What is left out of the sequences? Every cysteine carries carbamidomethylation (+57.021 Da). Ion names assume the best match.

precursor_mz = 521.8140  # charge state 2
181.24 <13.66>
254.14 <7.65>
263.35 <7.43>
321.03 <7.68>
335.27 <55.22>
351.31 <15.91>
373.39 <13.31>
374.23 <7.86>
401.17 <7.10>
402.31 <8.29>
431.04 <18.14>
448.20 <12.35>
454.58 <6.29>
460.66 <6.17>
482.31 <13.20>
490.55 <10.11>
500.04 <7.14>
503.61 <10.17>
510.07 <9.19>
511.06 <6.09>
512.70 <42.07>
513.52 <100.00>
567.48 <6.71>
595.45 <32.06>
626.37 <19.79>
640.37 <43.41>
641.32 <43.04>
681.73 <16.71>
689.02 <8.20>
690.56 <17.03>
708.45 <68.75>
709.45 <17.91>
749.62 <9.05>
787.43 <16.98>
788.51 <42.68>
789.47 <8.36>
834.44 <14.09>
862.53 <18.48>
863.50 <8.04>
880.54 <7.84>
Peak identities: 181.24 = y(1) | 351.31 = y(3) | 708.45 = y(6) | 880.54 = y(8) | 335.27 = b(3) | 482.31 = b(4) | 595.45 = b(5) | 862.53 = b(8) | 567.48 = a(5) | 512.70 = parent-H2O++ | 709.45 = y(6) isotope
Proposed peptide: R(+6)GDFIPGLR(+6) [99%]
Modifications: a heavy SILAC label on R1 and a heavy SILAC label on R9
Chemical formula: C34[13C]12H75N15O12
Monoisotopic mass: 1041.6122 Da
Precursor mass error: +1.2 ppm
Share of listed intensity explained: 37%
Protein's organism: Mus musculus
Order taken from the database: G2-D3, G7-L8

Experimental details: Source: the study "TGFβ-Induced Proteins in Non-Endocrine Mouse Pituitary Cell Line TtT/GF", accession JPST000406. Sample from Mus musculus. Conditions of this sample: strain: TtT/GF; material: cultured cells; silac mix: vehicle (light) and TGFβ (heavy); fraction: fraction 23. Digestion: trypsin. MS/MS acquired on LTQ Orbitrap. Fragment m/z values are accurate only to about 0.5.